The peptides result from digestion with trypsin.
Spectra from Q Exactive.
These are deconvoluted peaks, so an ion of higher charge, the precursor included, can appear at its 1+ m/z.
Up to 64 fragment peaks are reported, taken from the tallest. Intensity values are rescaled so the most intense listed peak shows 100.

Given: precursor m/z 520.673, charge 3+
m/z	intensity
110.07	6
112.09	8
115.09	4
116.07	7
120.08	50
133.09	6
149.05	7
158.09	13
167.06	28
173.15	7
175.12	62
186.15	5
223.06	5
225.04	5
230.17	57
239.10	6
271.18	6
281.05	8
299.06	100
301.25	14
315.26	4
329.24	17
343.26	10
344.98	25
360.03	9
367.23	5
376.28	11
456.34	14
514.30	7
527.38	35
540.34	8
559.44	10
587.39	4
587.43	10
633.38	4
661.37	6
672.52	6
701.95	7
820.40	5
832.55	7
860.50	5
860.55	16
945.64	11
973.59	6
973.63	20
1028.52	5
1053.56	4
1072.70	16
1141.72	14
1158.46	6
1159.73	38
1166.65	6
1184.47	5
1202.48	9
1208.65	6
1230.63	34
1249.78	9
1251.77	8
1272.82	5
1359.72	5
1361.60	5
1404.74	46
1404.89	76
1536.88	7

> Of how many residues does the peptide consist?
The peptide is 9 residues long.

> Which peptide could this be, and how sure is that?
[+229.1629]-K[+229.1629]LC[+57.0215]LVSILR, probability 99%

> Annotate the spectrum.
R-NH3 immonium (112.09), y1-NH3 (158.09), y1 (175.12), intact tag (230.17), y2-NH3 (271.18), a1 (559.44), y5 (587.39), b1 (587.43), a2 (672.52), a3 (832.55), y7 (860.50), b3 (860.55), a4 (945.64), y8 (973.59), b4 (973.63), b5 (1072.70), b6-H2O (1141.72), b6 (1159.73), b7 (1272.82)

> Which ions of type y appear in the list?
y1, y5, y7 and y8.